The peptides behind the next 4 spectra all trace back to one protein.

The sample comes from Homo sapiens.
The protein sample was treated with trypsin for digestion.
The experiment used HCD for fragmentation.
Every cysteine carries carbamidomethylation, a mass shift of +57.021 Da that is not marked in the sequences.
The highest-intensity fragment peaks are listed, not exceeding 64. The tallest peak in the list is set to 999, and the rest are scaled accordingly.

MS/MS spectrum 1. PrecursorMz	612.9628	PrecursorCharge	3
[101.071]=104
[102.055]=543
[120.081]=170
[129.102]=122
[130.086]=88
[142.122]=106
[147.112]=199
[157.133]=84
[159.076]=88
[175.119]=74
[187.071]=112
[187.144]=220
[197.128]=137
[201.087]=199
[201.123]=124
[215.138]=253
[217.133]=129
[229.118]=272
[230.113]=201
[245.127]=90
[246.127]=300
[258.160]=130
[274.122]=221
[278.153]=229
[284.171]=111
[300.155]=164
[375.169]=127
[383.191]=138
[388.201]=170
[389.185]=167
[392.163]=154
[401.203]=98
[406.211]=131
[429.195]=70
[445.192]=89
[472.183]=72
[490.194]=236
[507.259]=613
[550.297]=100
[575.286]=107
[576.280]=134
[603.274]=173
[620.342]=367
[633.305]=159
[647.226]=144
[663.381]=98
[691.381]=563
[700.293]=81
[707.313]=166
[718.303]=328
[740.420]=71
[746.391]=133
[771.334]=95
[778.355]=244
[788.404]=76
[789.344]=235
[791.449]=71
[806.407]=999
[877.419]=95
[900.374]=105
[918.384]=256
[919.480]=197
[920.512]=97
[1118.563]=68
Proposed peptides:
  CLTDLDAEIDALTQMK - 99%
Marked peaks:
m/z 806.407: y7
m/z 507.259: y4
m/z 691.381: y6
m/z 102.055: Imm-E
m/z 620.342: y5
m/z 718.303: b6
m/z 246.127: a2
m/z 229.118: int DL
m/z 918.384: b8
m/z 215.138: int LT
m/z 490.194: b4
m/z 789.344: b7
m/z 278.153: y2
m/z 274.122: b2
m/z 187.144: int LT-CO
m/z 230.113: int TQ
m/z 147.112: y1
m/z 201.087: int AE
m/z 603.274: b5
m/z 388.201: y3-H2O
m/z 389.185: y3-NH3
m/z 300.155: int LDA
m/z 197.128: int LT-H2O
m/z 406.211: y3
m/z 375.169: b3
m/z 201.123: int DL-CO
m/z 129.102: y1-H2O
m/z 187.071: int DA
m/z 575.286: a5
m/z 900.374: b8-H2O
m/z 101.071: Imm-Q
m/z 401.203: int DALT
m/z 771.334: b7-H2O
m/z 245.127: y4-H2O++
m/z 445.192: int TDLD
m/z 159.076: int DA-CO
m/z 130.086: y1-NH3
m/z 700.293: b6-H2O
m/z 472.183: b4-H2O
m/z 429.195: int LDAE

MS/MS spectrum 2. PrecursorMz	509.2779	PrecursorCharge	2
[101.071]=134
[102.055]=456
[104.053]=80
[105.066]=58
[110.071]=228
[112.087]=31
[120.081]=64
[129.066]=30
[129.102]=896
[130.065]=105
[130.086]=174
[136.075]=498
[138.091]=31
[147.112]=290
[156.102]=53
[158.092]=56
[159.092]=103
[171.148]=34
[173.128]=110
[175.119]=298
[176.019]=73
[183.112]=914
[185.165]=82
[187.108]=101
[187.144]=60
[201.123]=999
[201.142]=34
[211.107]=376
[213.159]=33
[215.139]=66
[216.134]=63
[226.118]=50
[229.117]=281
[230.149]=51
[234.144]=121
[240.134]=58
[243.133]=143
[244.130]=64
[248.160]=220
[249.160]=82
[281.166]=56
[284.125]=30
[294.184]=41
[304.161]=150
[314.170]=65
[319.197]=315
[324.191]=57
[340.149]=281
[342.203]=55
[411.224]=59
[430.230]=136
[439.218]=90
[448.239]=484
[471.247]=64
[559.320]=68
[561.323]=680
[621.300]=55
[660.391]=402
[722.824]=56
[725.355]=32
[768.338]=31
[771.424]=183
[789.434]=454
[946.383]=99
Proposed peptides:
  EVEVIEATK - 99%
Marked peaks:
m/z 201.123: a2
m/z 129.102: y1-H2O
m/z 561.323: y5
m/z 448.239: y4
m/z 102.055: a1
m/z 789.434: y7
m/z 660.391: y6
m/z 211.107: b2-H2O
m/z 319.197: y3
m/z 147.112: y1
m/z 340.149: b3-H2O
m/z 229.117: b2
m/z 248.160: y2
m/z 771.424: y7-H2O
m/z 130.086: y1-NH3
m/z 243.133: int IE
m/z 430.230: y4-H2O
m/z 439.218: b4-H2O
m/z 185.165: int VI-CO
m/z 215.139: int IE-CO
m/z 314.170: int IEA
m/z 471.247: int EVIE
m/z 324.191: int EVI-H2O
m/z 281.166: y5++
m/z 342.203: int EVI
m/z 230.149: y2-H2O
m/z 213.159: int VI

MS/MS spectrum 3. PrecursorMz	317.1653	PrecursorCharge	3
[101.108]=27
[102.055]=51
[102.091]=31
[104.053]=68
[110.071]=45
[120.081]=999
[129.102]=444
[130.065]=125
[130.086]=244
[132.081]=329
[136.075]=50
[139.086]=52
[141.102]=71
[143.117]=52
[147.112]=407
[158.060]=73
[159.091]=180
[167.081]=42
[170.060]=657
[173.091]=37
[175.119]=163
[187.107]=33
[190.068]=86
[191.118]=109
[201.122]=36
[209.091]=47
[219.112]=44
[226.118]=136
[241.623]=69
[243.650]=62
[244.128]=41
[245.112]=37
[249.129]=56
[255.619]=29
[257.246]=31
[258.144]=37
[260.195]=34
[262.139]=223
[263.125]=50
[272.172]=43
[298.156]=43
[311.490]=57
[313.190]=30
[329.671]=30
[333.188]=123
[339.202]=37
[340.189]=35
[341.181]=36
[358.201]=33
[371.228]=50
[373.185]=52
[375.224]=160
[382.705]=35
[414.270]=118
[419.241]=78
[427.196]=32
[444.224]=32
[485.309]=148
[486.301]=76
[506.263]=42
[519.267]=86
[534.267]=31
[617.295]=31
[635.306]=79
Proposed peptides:
  WKEMLDK - 99%
Marked peaks:
m/z 129.102: y1-H2O
m/z 147.112: y1
m/z 130.086: y1-NH3
m/z 262.139: y2
m/z 159.091: Imm-W
m/z 375.224: y3
m/z 635.306: y5
m/z 104.053: Imm-M
m/z 311.490: parent-NH3+++
m/z 102.055: Imm-E
m/z 298.156: b2-NH3
m/z 506.263: y4
m/z 244.128: y2-H2O
m/z 245.112: y2-NH3
m/z 444.224: b3
m/z 427.196: b3-NH3
m/z 617.295: y5-H2O
m/z 101.108: Imm-K

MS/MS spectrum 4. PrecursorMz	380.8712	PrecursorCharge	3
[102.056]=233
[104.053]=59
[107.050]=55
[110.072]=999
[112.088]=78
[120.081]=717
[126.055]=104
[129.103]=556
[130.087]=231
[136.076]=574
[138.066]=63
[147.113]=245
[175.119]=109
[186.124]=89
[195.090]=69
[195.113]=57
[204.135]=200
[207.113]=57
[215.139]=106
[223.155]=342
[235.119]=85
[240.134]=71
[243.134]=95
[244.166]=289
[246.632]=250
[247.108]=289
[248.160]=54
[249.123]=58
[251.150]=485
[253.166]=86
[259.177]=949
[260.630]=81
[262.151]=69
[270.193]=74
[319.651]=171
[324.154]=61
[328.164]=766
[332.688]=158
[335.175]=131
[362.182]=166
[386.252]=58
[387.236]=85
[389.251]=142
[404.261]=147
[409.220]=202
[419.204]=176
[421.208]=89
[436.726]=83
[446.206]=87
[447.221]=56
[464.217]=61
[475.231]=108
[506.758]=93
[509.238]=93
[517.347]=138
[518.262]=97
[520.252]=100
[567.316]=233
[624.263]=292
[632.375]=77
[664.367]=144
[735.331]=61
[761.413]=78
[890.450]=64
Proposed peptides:
  HLEEDLRTK - 99%
Marked peaks:
m/z 110.072: Imm-H
m/z 259.177: y4++
m/z 129.103: y1-H2O
m/z 251.150: b2
m/z 223.155: a2
m/z 624.263: b5
m/z 147.113: y1
m/z 102.056: Imm-E
m/z 130.087: y1-NH3
m/z 362.182: b3-H2O
m/z 404.261: y3
m/z 517.347: y4
m/z 509.238: b4
m/z 387.236: y3-NH3
m/z 436.726: y7-H2O++
m/z 761.413: y6
m/z 112.088: Imm-R-NH3
m/z 632.375: y5
m/z 890.450: y7
m/z 386.252: y3-H2O
m/z 447.221: b7++
m/z 248.160: y2

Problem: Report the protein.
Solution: Tektin-2 (TEKT2, Q9UIF3).

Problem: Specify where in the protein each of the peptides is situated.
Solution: WKEMLDK (74-80), CLTDLDAEIDALTQMK (81-96), EVEVIEATK (140-148), HLEEDLRTK (299-307).

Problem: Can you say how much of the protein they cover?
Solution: Sequence coverage is 10% (41 of 430 residues).